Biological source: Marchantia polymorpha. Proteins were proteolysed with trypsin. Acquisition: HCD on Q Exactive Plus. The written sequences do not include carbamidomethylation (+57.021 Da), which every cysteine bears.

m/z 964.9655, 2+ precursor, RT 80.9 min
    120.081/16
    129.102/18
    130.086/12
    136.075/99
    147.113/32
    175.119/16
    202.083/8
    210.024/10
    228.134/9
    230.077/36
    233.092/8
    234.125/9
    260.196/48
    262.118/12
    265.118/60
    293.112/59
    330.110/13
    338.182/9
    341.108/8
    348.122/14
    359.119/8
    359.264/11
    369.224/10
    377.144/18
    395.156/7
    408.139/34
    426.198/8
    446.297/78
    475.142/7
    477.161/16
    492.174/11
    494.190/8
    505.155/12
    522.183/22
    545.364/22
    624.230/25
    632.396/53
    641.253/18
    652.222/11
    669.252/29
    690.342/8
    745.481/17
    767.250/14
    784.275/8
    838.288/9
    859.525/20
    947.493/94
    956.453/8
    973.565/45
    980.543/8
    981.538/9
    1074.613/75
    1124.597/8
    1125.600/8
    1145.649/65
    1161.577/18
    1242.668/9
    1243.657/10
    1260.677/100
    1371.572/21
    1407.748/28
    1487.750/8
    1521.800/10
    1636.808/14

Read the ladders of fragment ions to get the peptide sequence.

Precursor record: m/z 964.9655 | charge 2+ | neutral mass 1927.916 Da.

In the y series, reading runs from the C-terminus and begins at water plus a proton (19.018):
y1 147.113: +128.095 = K
y2 260.196: +113.083 = L/I
y3 359.264: +99.068 = V
y4 446.297: +87.033 = S
y5 545.364: +99.067 = V
y6 632.396: +87.032 = S
y7 745.481: +113.085 = L/I
y8 859.525: +114.044 = N
y9 973.565: +114.040 = N
y10 1074.613: +101.048 = T
y11 1145.649: +71.036 = A
y12 1260.677: +115.028 = D
y13 1407.748: +147.071 = F
y14 1521.800: +114.052 = N
y15 1636.808: +115.008 = D
What remains between the final y ion and the whole peptide (MH+)? 292.12 = maybe E + Y; order not shown

Beginning at a proton (1.007), read the b ions from the N-terminus:
b2 293.112: +292.105 = maybe E + Y; order not shown
b3 408.139: +115.027 = D
b4 522.183: +114.044 = N
b5 669.252: +147.069 = F
b6 784.275: +115.023 = D

Combined: [gap 292.105]DNFDATNNLSVSVLK. These steps give only the mass of each gap. Any L could be I.

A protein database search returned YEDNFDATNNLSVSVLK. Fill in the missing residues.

- YE: calculated 292.106, observed 292.105
Whole peptide: calculated 1927.916 Da, measured 1927.916.

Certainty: very high
Peak identities: F immonium = 120.081; y1-H2O+ = 129.102; y1-NH3+ = 130.086; Y immonium = 136.075; y1+ = 147.113; internal DN-CO = 202.083; internal NL = 228.134; internal DN = 230.077; internal NF-CO = 234.125; y2+ = 260.196; internal NF = 262.118; a2+ = 265.118; b2+ = 293.112; internal EDN-H2O = 341.108; internal EDN = 359.119; y3+ = 359.264; internal DNF = 377.144; b3+ = 408.139; y4+ = 446.297; internal DNFD = 492.174; a4+ = 494.190; b4-NH3+ = 505.155; b4+ = 522.183; y5+ = 545.364; y6+ = 632.396; a5+ = 641.253; b5-NH3+ = 652.222; b5+ = 669.252; y7+ = 745.481; b6-NH3+ = 767.250; b6+ = 784.275; b7-NH3+ = 838.288; y8+ = 859.525; prec-NH3++ = 956.453; y9+ = 973.565; y10+ = 1074.613; y11+ = 1145.649; y12-H2O+ = 1242.668; y12-NH3+ = 1243.657; y12+ = 1260.677; y13+ = 1407.748; y14+ = 1521.800; y15+ = 1636.808